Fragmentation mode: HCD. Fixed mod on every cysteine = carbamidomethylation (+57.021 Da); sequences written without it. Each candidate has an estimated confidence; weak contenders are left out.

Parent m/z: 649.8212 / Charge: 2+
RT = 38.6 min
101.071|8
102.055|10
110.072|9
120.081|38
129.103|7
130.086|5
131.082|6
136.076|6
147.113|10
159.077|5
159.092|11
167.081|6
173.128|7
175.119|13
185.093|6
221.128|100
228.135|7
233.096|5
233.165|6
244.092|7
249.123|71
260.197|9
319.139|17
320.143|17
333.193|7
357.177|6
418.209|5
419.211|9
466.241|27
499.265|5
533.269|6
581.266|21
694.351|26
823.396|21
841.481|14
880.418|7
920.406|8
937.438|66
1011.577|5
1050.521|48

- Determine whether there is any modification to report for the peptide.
  The answer is no.

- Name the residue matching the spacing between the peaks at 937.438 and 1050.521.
  Gap of 113.083 observed, consistent with residue mass 113.084 for leucine or isoleucine (L/I).

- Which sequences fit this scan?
  TFINELDSGFR, very high, 99%

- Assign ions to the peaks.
  immonium E: 102.055
immonium F: 120.081
y1: 175.119
a2: 221.128
internal IN: 228.135
internal NE: 244.092
b2: 249.123
internal INE: 357.177
y4: 466.241
y5: 581.266
y6: 694.351
y7: 823.396
y8-NH3: 920.406
y8: 937.438
y9: 1050.521

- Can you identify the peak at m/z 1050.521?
  You are looking at y9 at m/z 1050.521, which corresponds to the last 9 residues (INELDSGFR), charge 1+.

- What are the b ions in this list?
  b2.

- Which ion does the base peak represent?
  The peak at m/z 221.128 is the ion a2, which here means the first 2 residues (TF), charge 1+, minus CO.

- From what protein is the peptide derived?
  Translin (TSN, Q15631), residues 172 to 182.